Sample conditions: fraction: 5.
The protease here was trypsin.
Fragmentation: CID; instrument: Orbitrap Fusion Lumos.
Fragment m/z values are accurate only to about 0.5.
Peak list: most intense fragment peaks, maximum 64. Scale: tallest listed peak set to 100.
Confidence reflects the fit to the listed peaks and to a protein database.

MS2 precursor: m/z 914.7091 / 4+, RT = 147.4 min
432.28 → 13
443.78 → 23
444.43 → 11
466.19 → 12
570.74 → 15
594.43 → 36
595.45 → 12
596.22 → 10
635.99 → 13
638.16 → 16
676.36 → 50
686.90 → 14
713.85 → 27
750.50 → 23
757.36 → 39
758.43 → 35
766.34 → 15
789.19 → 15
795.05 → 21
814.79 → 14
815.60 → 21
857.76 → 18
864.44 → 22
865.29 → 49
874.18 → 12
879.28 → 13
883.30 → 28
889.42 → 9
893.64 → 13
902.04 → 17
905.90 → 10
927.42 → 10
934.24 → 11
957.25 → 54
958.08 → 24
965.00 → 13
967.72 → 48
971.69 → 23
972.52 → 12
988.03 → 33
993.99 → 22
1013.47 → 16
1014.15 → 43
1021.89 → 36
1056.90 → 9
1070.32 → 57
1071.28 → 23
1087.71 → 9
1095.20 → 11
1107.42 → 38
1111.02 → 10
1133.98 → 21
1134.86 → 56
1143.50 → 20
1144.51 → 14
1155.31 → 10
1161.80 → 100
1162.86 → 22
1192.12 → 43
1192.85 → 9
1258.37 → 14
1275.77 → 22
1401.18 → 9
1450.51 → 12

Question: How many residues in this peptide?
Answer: 28 residues.

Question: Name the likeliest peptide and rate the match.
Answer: (+229.16)-SDPK(+229.16)PGVMTQEVGQLLQDMGDDVYQQYR
Conf.: 99%

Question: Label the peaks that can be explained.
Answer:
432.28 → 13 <b2>
443.78 → 23 <b4++>
444.43 → 11 <unassigned>
466.19 → 12 <y3>
570.74 → 15 <b7++>
594.43 → 36 <y4>
595.45 → 12 <y4 iso1>
596.22 → 10 <unassigned>
635.99 → 13 <b8++>
638.16 → 16 <y10++>
676.36 → 50 <unassigned>
686.90 → 14 <unassigned>
713.85 → 27 <unassigned>
750.50 → 23 <unassigned>
757.36 → 39 <y5>
758.43 → 35 <unassigned>
766.34 → 15 <unassigned>
789.19 → 15 <unassigned>
795.05 → 21 <unassigned>
814.79 → 14 <unassigned>
815.60 → 21 <unassigned>
857.76 → 18 <unassigned>
864.44 → 22 <unassigned>
865.29 → 49 <unassigned>
874.18 → 12 <unassigned>
879.28 → 13 <unassigned>
883.30 → 28 <unassigned>
889.42 → 9 <unassigned>
893.64 → 13 <unassigned>
902.04 → 17 <unassigned>
905.90 → 10 <unassigned>
927.42 → 10 <unassigned>
934.24 → 11 <unassigned>
957.25 → 54 <b14++>
958.08 → 24 <unassigned>
965.00 → 13 <y16++>
967.72 → 48 <unassigned>
971.69 → 23 <y7>
972.52 → 12 <y7 iso1>
988.03 → 33 <unassigned>
993.99 → 22 <unassigned>
1013.47 → 16 <unassigned>
1014.15 → 43 <unassigned>
1021.89 → 36 <unassigned>
1056.90 → 9 <unassigned>
1070.32 → 57 <b16++>
1071.28 → 23 <unassigned>
1087.71 → 9 <unassigned>
1095.20 → 11 <unassigned>
1107.42 → 38 <unassigned>
1111.02 → 10 <unassigned>
1133.98 → 21 <unassigned>
1134.86 → 56 <unassigned>
1143.50 → 20 <y9 or y19++>
1144.51 → 14 <unassigned>
1155.31 → 10 <unassigned>
1161.80 → 100 <unassigned>
1162.86 → 22 <unassigned>
1192.12 → 43 <b18++>
1192.85 → 9 <unassigned>
1258.37 → 14 <unassigned>
1275.77 → 22 <unassigned>
1401.18 → 9 <b22++>
1450.51 → 12 <b23++>

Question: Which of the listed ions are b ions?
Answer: b2, b4, b7, b8, b14, b16, b18, b22 and b23.